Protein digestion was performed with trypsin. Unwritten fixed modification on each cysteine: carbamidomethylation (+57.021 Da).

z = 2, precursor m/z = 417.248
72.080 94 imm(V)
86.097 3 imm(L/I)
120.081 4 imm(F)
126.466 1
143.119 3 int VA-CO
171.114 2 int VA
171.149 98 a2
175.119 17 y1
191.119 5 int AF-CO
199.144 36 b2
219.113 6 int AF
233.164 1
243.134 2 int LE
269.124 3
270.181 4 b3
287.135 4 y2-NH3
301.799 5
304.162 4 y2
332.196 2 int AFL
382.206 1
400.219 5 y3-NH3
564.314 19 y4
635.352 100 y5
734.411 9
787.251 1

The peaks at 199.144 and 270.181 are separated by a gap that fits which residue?
The peaks are 71.037 apart, matching alanine (A) with residue mass 71.037.

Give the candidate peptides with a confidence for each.
  VVAFLER: 0.99

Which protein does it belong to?
AB hydrolase-1 domain-containing protein (SMACR_03595, A0A8S8ZZ64), residues 353 to 359.

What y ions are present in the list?
y1, y2, y4 and y5.

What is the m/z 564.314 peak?
The peak at m/z 564.314 belongs to y4, i.e. the last 4 residues (FLER), charge 1+.

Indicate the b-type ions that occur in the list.
b2 and b3.